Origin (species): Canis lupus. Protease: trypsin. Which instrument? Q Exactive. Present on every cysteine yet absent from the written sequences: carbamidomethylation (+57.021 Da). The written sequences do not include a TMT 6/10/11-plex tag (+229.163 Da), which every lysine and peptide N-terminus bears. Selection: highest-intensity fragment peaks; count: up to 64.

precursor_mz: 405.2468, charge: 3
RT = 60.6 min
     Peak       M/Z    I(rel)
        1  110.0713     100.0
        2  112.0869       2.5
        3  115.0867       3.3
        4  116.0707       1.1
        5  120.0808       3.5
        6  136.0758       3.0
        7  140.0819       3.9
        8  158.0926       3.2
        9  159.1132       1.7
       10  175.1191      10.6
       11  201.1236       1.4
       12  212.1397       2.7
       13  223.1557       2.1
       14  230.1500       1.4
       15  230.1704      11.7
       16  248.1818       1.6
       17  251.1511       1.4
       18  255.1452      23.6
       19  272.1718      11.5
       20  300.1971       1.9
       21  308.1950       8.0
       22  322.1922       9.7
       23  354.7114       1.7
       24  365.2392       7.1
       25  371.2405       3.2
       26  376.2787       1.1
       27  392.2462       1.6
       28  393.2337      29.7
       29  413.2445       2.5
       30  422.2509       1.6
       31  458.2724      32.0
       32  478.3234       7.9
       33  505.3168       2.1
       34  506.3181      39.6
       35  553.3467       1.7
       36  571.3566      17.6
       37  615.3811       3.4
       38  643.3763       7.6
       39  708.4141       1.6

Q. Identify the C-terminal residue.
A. Arginine [R].

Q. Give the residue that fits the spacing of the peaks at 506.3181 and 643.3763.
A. The gap is 137.0582, which matches histidine (H), residue mass 137.0589.

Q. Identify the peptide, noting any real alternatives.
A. YLHLSVPR (secure)

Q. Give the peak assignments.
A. 110.07 (imm. H), 112.09 (imm. R-NH3), 136.08 (imm. Y), 158.09 (y(1)-NH3), 175.12 (y(1)), 201.12 (LS internal), 223.16 (LH-CO internal), 230.17 (tag ion), 251.15 (LH internal), 255.15 (y(2)-NH3), 272.17 (y(2)), 322.19 (b(3)²⁺), 354.71 (y(6)²⁺), 365.24 (a(1)), 371.24 (y(3)), 393.23 (b(1)), 413.24 (b(5)-H2O²⁺), 422.25 (b(5)²⁺), 458.27 (y(4)), 478.32 (a(2)), 506.32 (b(2)), 553.35 (y(5)-H2O), 571.36 (y(5)), 615.38 (a(3)), 643.38 (b(3)), 708.41 (y(6))

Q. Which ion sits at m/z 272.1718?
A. m/z 272.1718 represents y(2), namely the last 2 residues (PR), charge 1+.

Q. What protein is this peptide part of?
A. Complement C3 (C3, Q2UVX4, Bos taurus), residues 453 to 460 (other genes whose proteins hold it: 1).